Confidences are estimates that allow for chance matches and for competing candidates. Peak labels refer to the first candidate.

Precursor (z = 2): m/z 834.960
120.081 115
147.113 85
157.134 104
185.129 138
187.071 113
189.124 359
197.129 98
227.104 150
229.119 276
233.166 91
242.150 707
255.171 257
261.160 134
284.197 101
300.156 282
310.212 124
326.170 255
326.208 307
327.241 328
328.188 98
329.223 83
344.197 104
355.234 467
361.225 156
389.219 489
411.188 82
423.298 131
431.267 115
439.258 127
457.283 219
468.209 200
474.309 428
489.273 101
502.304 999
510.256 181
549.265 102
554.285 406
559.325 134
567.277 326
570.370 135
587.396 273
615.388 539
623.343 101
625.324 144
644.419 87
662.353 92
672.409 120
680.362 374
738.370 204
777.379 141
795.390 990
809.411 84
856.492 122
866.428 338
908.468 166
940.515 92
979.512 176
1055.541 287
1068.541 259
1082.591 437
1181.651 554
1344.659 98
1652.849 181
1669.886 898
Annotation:
189.124 → y2
242.150 → b3
355.234 → b4
502.304 → b5
615.388 → b6
672.409 → b7
856.492 → b9
1082.591 → b11
1181.651 → b12
979.512 → y10-H2O
327.241 → a4
474.309 → a5
587.396 → a6
644.419 → a7
284.197 → internal GLI
300.156 → internal IDA
326.170 → internal PEV
328.188 → internal VID
411.188 → internal PSPE
431.267 → internal GLIF
439.258 → internal PEVI
510.256 → internal PSPEV
554.285 → internal PEVID
623.343 → internal PSPEVI
625.324 → internal PEVIDA
120.081 → Imm-F
Peptide call: AGLIFIGPSPEVIDALG
Match confidence: 99%
Modified residues: none; Matched intensity: 48%; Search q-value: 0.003; Protein match: Pyruvate carboxylase (SMACR_05967, A0A8S8ZUM7); Protein's organism: Sordaria macrospora; Order not fixed by the main ion series: A1-L3, P8-S9, P10-E11, I13-A15, L16-G17

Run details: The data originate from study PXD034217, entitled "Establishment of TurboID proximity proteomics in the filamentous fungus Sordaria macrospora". The sample originates from Sordaria macrospora. Sample details: material: mycelium; medium: Sordaria Westergaard's medium with 50 nM biotin and 40 mg/L arginine; time: 4 days growth; treatment: biotin boost 10 µM, 30 min; extract: biotin affinity purification (Strep-Tactin). Cleaved with trypsin. These spectra were measured on Q Exactive HF. Fragments with a clear isotope pattern were recalculated as singly charged ions.